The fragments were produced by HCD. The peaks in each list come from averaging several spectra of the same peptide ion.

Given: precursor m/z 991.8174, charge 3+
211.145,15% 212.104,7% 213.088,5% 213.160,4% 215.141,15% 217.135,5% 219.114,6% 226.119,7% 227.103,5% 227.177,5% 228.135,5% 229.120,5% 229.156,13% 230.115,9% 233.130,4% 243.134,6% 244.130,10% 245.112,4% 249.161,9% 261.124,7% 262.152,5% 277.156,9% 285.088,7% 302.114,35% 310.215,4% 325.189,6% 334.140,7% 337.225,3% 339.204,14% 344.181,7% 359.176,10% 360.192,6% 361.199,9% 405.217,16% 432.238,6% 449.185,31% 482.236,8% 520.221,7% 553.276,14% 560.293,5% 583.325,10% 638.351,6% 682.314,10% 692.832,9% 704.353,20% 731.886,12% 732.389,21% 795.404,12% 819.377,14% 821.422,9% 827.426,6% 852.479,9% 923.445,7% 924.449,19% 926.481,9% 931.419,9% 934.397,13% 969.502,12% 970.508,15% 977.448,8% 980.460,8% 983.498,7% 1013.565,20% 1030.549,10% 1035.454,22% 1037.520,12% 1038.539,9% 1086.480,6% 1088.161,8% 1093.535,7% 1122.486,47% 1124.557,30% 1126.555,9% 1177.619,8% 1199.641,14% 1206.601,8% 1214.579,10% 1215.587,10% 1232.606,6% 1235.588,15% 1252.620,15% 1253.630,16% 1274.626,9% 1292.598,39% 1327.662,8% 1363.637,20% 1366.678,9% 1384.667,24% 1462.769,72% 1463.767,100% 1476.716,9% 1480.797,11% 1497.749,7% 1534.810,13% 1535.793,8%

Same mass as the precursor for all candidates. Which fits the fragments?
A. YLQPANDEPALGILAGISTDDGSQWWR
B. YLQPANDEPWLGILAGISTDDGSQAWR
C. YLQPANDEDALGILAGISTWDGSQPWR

YLQPANDEPWLGILAGISTDDGSQAWR, listed as B.

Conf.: 0.99
Peak identities: [(1122.49, "y10"), (1292.60, "y12"), (1384.67, "b12"), (1035.45, "y9"), (1363.64, "y13"), (704.35, "y6"), (405.22, "b3"), (1235.59, "y11"), (819.38, "y7"), (339.20, "int(LQP)"), (934.40, "y8"), (795.40, "y15^2+"), (1215.59, "b10 13C"), (682.31, "y13^2+"), (1214.58, "b10"), (277.16, "b2"), (931.42, "b8"), (249.16, "a2"), (361.20, "y2"), (1366.68, "b12-18"), (1476.72, "y14"), (1327.66, "b11"), (344.18, "y2-17"), (1497.75, "b13"), (432.24, "y3"), (560.29, "y4")]